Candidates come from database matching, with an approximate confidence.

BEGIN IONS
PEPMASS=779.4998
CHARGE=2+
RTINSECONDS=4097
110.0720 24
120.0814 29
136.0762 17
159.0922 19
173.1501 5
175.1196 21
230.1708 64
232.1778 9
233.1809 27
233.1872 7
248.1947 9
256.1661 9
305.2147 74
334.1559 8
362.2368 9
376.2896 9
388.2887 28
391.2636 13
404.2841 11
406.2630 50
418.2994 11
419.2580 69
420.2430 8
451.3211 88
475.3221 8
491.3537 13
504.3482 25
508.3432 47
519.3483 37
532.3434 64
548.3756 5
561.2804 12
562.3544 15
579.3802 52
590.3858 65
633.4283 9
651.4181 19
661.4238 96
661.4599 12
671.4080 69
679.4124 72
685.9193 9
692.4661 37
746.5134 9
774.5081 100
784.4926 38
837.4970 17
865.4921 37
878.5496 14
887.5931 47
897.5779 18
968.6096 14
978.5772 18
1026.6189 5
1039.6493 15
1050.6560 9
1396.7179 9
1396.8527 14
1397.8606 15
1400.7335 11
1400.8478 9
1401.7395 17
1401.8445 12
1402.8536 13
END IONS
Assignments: y1+ +K(+304.21) (451.3211) | y2+ +G (508.3432) | y3+ +Y (671.4080) | y4+ +I (784.4926) | y5+ +L (897.5779) | y6+ +A (968.6096) | y7+ +A (1039.6493) | b1+ +(+304.21)-T (406.2630) | b2+ +I (519.3483) | b3+ +A (590.3858) | b4+ +A (661.4238) | b5+ +L (774.5081) | b6+ +I (887.5931) | b7+ +Y (1050.6560) | a2+ (491.3537) | a4+ (633.4283) | a5+ (746.5134) | int IAA (256.1661) | immonium Y (136.0762) | tag ion (305.2147)
Suggested sequence: (+304.21)-TIAALIYGK(+304.21) 0.99
Chemical formula: C61[13C]14H126N12[15N]4O18; Mass error: +4.1 ppm; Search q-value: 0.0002; Observed mass: 1556.985 Da
Likely interfering peptide: (+304.21)-NLFWIQK(+304.21) (2+), giving b2+ (532.3434) | y2+ (579.3802) | b3+ (679.4124) | y3+ (692.4661) | b4+ (865.4921) | y4+ (878.5496) | b5+ (978.5772)

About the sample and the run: Sample organism: Mus musculus. The study examines how protein solubility changes in mouse liver with age, profiling soluble and insoluble (insolubilome) protein fractions. Liver tissue fractions from mice of different ages were TMT 18-plex labelled, pooled and fractionated, so each run holds all conditions. Conditions of this sample: run type: fraction series; material: liver; fraction: 22. Proteins were digested with trypsin. The mass spectrometer used was Orbitrap Exploris 480, with HCD as the fragmentation method.